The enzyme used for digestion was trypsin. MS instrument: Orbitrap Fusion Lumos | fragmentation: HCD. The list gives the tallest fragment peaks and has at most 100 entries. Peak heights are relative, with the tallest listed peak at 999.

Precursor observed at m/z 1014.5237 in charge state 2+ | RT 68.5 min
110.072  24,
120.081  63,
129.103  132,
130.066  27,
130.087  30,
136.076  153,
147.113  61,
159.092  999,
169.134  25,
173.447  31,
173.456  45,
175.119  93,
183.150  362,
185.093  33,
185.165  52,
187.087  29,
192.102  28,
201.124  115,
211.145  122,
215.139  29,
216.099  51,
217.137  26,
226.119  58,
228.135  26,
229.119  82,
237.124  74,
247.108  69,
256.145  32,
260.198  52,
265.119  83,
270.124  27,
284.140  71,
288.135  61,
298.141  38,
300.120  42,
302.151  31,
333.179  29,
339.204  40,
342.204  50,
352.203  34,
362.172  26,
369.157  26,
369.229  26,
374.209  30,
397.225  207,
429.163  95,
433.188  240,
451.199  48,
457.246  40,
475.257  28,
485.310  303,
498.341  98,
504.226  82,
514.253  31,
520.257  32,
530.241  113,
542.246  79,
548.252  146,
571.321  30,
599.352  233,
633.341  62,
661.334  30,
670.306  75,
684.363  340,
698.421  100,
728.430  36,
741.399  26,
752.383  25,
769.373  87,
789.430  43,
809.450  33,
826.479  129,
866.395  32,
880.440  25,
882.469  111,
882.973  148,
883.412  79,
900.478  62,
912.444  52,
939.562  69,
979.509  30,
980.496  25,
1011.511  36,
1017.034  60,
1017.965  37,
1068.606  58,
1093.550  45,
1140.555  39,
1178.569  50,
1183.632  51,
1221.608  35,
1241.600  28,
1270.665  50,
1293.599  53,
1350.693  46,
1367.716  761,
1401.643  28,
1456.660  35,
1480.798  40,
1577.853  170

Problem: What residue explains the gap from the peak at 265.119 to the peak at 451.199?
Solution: The step is 186.080; tryptophan (W) has residue mass 186.079 and matches it.

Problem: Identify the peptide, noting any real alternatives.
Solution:
#1 YTWPIPSDEIQVNPQLK | near certain, 99%

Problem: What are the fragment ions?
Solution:
y1-H2O: 129.103
y1-NH3: 130.087
Imm-Y: 136.076
y1: 147.113
Imm-W: 159.092
int PI-CO: 183.150
int PS: 185.093
int PI: 211.145
int PQ: 226.119
int QV: 228.135
a2: 237.124
b2-H2O: 247.108
int WP-CO: 256.145
y2: 260.198
b2: 265.119
int TW-H2O: 270.124
int WP: 284.140
int TW: 288.135
int PSD: 300.120
int PQL: 339.204
int WPI: 397.225
int PSDE: 429.163
b3-H2O: 433.188
b3: 451.199
y4: 485.310
a4: 520.257
b4-H2O: 530.241
int PSDEI: 542.246
b4: 548.252
y5: 599.352
a5: 633.341
b5: 661.334
int PSDEIQ: 670.306
y12++: 684.363
y6: 698.421
y14++: 789.430
y7-NH3: 809.450
y7: 826.479
y15++: 882.469
y15++ isotope: 882.973
y8: 939.562
y9: 1068.606
y10: 1183.632
y11: 1270.665
y12-NH3: 1350.693
y12: 1367.716
y13: 1480.798
y14: 1577.853

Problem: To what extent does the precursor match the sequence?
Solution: theoretical_mz=1014.5255; error=-1.7 ppm.

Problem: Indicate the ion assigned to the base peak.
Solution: The m/z 159.092 peak is Imm-W, meaning the immonium ion of tryptophan.

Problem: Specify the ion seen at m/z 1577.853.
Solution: The signal at m/z 1577.853 is annotated y14: the last 14 residues (PIPSDEIQVNPQLK), charge 1+.

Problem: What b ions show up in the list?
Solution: b2, b3, b4 and b5.